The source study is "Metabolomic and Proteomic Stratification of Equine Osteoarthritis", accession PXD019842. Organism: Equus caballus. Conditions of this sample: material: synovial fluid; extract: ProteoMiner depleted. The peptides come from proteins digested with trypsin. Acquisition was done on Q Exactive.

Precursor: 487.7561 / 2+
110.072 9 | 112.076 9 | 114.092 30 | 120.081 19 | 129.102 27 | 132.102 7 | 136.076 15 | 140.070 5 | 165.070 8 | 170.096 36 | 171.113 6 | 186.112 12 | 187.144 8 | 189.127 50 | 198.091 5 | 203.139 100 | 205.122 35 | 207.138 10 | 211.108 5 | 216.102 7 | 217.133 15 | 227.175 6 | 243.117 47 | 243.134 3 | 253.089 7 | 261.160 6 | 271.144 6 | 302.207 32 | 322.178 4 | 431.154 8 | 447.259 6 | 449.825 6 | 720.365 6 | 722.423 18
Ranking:
* LLSDEDVAL | high
Modified residues: none; Elemental formula: C42H71N9O17; Mass error: +0.9 ppm; Backbone bonds with an ion: 4 of 8; From protein: Neutrophil cytosol factor 4 (NCF4, A0A3Q2HP23); Residues: 374-382; Species: Equus caballus; Measured neutral mass: 973.498 Da; Peptide ends: one end was not made by the enzyme; Stretches of unproven order: S3-D6
Assigned peaks: y2 (203.139) | y3 (302.207) | y1-H2O (114.092) | y1 (132.102) | b2 (227.175)